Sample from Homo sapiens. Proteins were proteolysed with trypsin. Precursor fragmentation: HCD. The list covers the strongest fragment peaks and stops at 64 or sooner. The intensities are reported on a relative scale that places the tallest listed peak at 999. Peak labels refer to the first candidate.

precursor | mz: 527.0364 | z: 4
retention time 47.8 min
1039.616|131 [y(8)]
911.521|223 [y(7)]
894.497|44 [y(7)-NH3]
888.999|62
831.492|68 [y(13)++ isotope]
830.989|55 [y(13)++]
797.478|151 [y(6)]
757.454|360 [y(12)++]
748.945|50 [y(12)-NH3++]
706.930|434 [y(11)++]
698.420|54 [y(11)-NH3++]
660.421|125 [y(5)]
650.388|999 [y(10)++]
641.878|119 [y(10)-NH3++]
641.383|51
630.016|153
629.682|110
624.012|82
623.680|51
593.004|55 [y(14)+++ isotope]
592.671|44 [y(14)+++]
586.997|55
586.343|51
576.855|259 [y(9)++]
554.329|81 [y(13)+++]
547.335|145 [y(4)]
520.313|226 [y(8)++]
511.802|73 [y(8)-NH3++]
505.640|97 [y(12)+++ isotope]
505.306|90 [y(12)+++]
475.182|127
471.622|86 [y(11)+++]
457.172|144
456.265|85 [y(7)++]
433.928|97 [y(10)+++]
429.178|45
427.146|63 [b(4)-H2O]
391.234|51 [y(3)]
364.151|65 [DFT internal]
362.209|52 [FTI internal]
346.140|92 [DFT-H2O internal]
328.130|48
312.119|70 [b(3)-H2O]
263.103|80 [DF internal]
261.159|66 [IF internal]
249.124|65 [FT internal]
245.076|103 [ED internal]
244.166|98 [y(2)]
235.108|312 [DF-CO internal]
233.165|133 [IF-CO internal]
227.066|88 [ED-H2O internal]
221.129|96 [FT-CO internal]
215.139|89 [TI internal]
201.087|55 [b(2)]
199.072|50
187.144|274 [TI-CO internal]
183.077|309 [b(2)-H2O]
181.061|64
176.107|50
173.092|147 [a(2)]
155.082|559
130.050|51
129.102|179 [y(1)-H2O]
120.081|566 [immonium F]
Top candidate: EAEDFTIFIKNHIRFPK [99%]
PTMs: none | Monoisotopic mass: 2104.1106 Da | Backbone bonds with an ion: 14 of 16 | Protein match: P2X purinoceptor 5 (P2RX5, Q93086) | Residues the ladder does not order: E1-A2, P16-K17